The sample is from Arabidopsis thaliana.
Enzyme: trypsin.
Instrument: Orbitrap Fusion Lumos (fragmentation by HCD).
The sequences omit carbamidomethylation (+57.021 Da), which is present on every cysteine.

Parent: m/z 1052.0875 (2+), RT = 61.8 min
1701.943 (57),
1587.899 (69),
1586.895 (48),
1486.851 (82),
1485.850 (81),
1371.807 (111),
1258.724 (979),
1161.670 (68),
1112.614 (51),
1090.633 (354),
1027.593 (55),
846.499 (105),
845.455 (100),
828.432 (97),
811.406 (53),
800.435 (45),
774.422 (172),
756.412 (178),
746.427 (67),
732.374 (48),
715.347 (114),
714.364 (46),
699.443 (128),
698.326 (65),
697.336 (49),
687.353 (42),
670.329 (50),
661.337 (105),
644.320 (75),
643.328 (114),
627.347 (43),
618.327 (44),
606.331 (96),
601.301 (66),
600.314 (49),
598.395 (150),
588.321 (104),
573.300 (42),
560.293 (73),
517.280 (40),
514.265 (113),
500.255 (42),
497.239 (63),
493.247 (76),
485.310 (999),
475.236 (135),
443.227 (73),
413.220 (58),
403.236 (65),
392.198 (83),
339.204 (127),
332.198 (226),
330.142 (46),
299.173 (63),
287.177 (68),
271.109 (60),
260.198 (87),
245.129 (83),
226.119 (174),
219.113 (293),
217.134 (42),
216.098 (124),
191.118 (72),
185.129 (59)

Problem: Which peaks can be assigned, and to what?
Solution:
* 185.129 = internal AL
* 191.118 = a2
* 216.098 = internal NT
* 217.134 = internal PF-CO
* 219.113 = b2
* 226.119 = internal PQ
* 245.129 = internal PF
* 260.198 = y2
* 299.173 = internal LAN
* 330.142 = internal NTN
* 332.198 = b3
* 339.204 = internal LPQ
* 392.198 = internal PFF
* 403.236 = b4
* 413.220 = internal PAPF
* 443.227 = internal NTNL
* 485.310 = y4
* 493.247 = internal PFFT
* 500.255 = b5-NH3
* 517.280 = b5
* 598.395 = y5
* 600.314 = b6-H2O
* 601.301 = b6-NH3
* 606.331 = internal PFFTL
* 618.327 = b6
* 661.337 = internal PAPFFT
* 699.443 = y6
* 714.364 = b7-H2O
* 715.347 = b7-NH3
* 732.374 = b7
* 828.432 = b8-NH3
* 845.455 = b8
* 1090.633 = y9
* 1161.670 = y10
* 1258.724 = y11
* 1371.807 = y12
* 1485.850 = y13
* 1486.851 = y13 13C
* 1586.895 = y14
* 1587.899 = y14 13C

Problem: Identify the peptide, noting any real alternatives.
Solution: FALANTNLPAPFFTLPQLK (confidence 99%)

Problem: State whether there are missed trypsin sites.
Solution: The peptide contains none.

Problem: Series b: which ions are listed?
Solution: b2, b3, b4, b5, b6, b7 and b8.

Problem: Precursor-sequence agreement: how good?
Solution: Calculated m/z 1052.0855 implies an error of +1.9 ppm.

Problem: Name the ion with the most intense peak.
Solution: m/z 485.310, ion y4, the last 4 residues (PQLK), charge 1+.